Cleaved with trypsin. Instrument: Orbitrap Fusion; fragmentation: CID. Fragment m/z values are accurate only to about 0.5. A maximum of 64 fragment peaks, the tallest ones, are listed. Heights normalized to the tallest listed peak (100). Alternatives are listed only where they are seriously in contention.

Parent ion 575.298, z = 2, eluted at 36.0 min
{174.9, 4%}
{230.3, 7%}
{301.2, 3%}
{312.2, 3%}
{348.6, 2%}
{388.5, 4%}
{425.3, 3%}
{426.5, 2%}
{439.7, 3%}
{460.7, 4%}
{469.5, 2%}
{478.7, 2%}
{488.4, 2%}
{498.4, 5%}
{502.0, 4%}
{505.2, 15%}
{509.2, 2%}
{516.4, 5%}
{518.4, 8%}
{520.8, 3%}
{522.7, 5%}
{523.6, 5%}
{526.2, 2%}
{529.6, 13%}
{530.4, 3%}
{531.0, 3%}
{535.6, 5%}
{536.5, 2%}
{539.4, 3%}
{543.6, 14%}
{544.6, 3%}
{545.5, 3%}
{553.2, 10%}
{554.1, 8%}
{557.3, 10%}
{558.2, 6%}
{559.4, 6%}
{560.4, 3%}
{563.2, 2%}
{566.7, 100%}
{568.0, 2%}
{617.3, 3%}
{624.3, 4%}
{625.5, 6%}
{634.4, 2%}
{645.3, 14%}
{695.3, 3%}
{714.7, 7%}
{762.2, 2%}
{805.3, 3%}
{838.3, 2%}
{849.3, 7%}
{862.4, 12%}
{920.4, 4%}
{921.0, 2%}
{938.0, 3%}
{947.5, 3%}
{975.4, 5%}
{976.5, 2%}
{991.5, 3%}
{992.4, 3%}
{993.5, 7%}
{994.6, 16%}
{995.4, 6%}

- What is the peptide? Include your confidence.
  (+229.16)-ASQEC(+57.02)GIR
Posterior probability: 99%

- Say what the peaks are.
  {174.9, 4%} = n/a
{230.3, 7%} = n/a
{301.2, 3%} = b1+
{312.2, 3%} = n/a
{348.6, 2%} = n/a
{388.5, 4%} = n/a
{425.3, 3%} = n/a
{426.5, 2%} = n/a
{439.7, 3%} = n/a
{460.7, 4%} = n/a
{469.5, 2%} = n/a
{478.7, 2%} = n/a
{488.4, 2%} = n/a
{498.4, 5%} = b3-H2O+
{502.0, 4%} = n/a
{505.2, 15%} = y4+
{509.2, 2%} = n/a
{516.4, 5%} = b3+
{518.4, 8%} = n/a
{520.8, 3%} = n/a
{522.7, 5%} = n/a
{523.6, 5%} = n/a
{526.2, 2%} = n/a
{529.6, 13%} = n/a
{530.4, 3%} = n/a
{531.0, 3%} = n/a
{535.6, 5%} = n/a
{536.5, 2%} = n/a
{539.4, 3%} = n/a
{543.6, 14%} = n/a
{544.6, 3%} = n/a
{545.5, 3%} = n/a
{553.2, 10%} = n/a
{554.1, 8%} = n/a
{557.3, 10%} = n/a
{558.2, 6%} = n/a
{559.4, 6%} = n/a
{560.4, 3%} = n/a
{563.2, 2%} = n/a
{566.7, 100%} = p-H2O++
{568.0, 2%} = n/a
{617.3, 3%} = n/a
{624.3, 4%} = n/a
{625.5, 6%} = n/a
{634.4, 2%} = y5+
{645.3, 14%} = b4+
{695.3, 3%} = n/a
{714.7, 7%} = n/a
{762.2, 2%} = y6+
{805.3, 3%} = b5+
{838.3, 2%} = n/a
{849.3, 7%} = y7+
{862.4, 12%} = b6+
{920.4, 4%} = n/a
{921.0, 2%} = n/a
{938.0, 3%} = n/a
{947.5, 3%} = n/a
{975.4, 5%} = b7+
{976.5, 2%} = b7+ 13C
{991.5, 3%} = n/a
{992.4, 3%} = n/a
{993.5, 7%} = n/a
{994.6, 16%} = n/a
{995.4, 6%} = n/a

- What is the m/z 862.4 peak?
  m/z: 862.4 | Ion: b6+ | Description: the first 6 residues (ASQECG), charge 1+

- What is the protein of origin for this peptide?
  Glycine C-acetyltransferase (PAPYR_2308, A0ABQ8UQ35), residues 167 to 174.

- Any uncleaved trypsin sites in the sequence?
  No site was missed.